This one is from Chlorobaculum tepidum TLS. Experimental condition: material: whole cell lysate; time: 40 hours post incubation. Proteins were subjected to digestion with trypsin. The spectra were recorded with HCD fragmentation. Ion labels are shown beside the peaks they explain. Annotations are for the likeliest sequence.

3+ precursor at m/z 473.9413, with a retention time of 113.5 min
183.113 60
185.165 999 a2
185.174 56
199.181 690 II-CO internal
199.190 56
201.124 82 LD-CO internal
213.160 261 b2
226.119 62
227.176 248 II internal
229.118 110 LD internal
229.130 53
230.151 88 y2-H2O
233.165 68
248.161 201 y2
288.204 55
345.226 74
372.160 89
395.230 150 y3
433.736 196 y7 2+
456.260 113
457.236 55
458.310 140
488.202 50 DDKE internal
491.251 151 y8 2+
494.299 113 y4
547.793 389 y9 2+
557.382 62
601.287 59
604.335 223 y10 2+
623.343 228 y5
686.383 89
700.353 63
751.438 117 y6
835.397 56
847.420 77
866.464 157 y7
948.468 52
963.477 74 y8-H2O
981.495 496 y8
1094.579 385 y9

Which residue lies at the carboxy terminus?
It is lysine (K).

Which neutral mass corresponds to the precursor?
1418.802 Da, found by subtracting 1.00728 from the m/z and multiplying the difference by 3.

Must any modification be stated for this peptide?
Nope.

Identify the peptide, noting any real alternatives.
* VIILDDKEVFTK 99%

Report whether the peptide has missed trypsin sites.
Yes; the enzyme missed 1, after K7.

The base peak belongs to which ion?
That peak, m/z 185.165, is a2: the first 2 residues (VI), charge 1+, minus CO.

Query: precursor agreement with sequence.
Against the calculated m/z of 473.9413, the error is 0.0 ppm.

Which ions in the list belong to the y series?
y2, y3, y4, y5, y6, y7, y8, y9 and y10.